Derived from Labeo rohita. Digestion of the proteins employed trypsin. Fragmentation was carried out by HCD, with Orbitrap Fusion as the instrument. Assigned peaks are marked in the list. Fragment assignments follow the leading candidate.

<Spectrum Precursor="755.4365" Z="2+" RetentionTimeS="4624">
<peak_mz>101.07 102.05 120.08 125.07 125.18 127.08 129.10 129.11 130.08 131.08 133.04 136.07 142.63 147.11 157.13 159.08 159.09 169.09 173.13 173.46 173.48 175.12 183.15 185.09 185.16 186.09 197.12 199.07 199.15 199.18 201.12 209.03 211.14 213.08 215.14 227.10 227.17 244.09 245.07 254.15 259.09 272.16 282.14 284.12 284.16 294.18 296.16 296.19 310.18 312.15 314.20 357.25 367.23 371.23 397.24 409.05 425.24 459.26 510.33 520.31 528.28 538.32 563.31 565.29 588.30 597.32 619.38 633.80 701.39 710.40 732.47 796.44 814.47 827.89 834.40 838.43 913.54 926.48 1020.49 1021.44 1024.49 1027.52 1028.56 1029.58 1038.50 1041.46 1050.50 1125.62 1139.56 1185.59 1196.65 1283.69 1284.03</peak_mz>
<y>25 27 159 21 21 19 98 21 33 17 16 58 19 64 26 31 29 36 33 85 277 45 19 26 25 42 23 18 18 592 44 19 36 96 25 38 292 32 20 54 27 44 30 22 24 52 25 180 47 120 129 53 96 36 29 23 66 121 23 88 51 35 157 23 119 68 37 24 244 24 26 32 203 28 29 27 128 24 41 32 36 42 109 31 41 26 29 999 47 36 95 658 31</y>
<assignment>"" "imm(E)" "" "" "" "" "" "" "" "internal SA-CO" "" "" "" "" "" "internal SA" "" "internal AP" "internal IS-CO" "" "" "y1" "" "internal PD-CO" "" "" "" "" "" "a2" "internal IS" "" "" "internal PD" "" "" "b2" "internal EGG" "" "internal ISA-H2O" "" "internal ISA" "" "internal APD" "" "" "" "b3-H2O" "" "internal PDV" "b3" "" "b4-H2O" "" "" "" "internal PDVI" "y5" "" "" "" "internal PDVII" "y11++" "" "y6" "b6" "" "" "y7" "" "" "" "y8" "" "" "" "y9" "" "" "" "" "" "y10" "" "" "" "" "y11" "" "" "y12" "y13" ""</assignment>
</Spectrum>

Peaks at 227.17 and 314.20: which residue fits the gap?
Measured gap 87.03 versus residue mass 87.03: a match to serine (S).

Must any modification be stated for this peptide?
No modification to report.

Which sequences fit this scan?
IISAPDVIIEGGGLR [very strong]

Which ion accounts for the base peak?
The ion y11 gives the peak at m/z 1125.62; it corresponds to the last 11 residues (PDVIIEGGGLR), charge 1+.

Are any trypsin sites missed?
None were missed.

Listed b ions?
b2, b3 and b6.